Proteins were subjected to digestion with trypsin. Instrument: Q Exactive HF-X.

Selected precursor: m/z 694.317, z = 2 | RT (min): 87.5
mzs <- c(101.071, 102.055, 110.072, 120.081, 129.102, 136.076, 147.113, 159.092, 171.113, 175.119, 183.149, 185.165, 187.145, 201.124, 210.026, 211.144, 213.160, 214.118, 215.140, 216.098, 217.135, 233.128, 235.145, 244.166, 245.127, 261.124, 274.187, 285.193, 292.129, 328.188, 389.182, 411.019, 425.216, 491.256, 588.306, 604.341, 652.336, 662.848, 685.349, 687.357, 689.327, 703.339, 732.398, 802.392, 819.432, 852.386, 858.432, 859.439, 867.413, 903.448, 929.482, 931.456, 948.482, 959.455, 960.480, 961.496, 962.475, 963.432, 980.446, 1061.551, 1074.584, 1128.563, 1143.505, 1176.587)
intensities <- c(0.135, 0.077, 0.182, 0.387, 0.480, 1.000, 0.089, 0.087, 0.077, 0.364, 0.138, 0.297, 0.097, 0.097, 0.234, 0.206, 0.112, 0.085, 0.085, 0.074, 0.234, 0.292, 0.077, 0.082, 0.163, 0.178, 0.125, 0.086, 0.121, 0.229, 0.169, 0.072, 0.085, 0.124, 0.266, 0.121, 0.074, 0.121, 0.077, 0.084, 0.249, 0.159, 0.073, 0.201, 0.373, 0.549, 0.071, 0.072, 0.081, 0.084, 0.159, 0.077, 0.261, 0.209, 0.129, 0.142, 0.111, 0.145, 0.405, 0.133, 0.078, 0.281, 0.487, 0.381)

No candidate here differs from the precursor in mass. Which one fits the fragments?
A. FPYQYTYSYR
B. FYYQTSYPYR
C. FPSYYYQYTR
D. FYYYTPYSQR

Answer: A

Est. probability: 0.99
Peak assignments: 101.071 = Imm-Q | 120.081 = Imm-F | 136.076 = Imm-Y | 175.119 = y1 | 217.135 = a2 | 245.127 = b2 | 389.182 = internal-PYQ | 425.216 = y3 | 689.327 = y5 | 852.386 = y6 | 963.432 = b7 | 980.446 = y7 | 1143.505 = y8
Further peaks fit a co-eluting peptide: LVDLESQLSQTR/2 at m/z 694.87, with 213.160 = b2 | 328.188 = b3 | 491.256 = y4 | 604.341 = y5 | 732.398 = y6 | 819.432 = y7 | 1061.551 = y9 | 1176.587 = y10